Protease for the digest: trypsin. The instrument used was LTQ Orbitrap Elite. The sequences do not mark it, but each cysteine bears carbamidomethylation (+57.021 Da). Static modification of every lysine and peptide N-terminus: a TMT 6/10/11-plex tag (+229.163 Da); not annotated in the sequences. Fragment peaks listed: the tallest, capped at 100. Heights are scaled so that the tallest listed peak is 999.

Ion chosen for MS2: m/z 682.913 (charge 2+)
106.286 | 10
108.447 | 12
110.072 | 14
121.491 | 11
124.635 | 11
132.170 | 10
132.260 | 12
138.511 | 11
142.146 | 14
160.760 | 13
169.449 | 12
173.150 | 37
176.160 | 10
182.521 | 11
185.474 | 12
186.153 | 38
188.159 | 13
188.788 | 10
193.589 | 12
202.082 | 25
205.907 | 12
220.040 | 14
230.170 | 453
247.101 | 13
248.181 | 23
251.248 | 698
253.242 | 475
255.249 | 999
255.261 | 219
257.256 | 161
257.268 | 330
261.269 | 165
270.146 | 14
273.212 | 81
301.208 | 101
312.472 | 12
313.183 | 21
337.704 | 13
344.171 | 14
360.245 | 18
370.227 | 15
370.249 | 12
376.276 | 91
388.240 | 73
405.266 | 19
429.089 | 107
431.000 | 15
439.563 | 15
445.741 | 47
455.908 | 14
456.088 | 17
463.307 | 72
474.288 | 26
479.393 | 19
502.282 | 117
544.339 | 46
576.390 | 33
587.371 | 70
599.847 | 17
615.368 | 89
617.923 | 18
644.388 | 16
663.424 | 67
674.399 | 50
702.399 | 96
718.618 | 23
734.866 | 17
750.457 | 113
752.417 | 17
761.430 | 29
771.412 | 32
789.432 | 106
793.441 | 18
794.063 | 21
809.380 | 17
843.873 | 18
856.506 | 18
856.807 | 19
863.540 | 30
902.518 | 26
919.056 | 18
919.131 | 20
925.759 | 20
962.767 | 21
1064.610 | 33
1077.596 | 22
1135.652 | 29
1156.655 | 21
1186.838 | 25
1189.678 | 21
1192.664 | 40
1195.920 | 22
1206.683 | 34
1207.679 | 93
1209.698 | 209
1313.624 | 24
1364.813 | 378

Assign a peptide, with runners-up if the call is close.
ASNLSSLSK (99%)

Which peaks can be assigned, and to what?
230.17 tag ion, 1364.81 p, 502.28 b3, 750.46 y5, 789.43 b6, 301.21 b1, 702.40 b5, 376.28 y1, 615.37 b4, 273.21 a1, 388.24 b2, 463.31 y2, 587.37 a4, 663.42 y4, 674.40 p-NH3++, 1064.61 y8, 576.39 y3, 863.54 y6, 761.43 a6, 902.52 b7, 474.29 a3, 360.25 a2, 370.23 b2-H2O